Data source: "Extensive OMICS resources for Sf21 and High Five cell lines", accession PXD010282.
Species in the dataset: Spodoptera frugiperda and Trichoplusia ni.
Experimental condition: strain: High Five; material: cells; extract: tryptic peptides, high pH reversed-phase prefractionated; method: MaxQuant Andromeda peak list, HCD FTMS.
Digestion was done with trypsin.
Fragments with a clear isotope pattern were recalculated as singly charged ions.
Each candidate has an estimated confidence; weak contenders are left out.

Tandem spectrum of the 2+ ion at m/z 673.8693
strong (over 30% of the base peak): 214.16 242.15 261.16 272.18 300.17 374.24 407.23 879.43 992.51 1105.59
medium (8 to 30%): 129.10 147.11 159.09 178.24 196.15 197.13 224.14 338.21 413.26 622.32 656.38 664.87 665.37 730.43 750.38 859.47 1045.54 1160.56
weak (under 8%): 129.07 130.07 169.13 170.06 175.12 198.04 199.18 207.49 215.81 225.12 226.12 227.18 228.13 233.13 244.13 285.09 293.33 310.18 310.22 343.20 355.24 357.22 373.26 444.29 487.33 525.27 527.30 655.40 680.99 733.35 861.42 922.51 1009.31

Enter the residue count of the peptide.
11 residues in total.

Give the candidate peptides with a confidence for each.
QIIIEQSQPYK
Certainty: 99%

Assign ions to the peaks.
- y1-H2O, 129.10
- y1, 147.11
- int II-CO, 199.18
- a2, 214.16
- b2-H2O, 224.14
- b2-NH3, 225.12
- int QP, 226.12
- int II, 227.18
- b2, 242.15
- y2, 310.18
- b3-NH3, 338.21
- b3, 355.24
- y3, 407.23
- y5, 622.32
- precursor-H2O 2+, 664.87
- y6-NH3, 733.35
- y6, 750.38
- y7, 879.43
- b8-H2O, 922.51
- y8, 992.51
- y9, 1105.59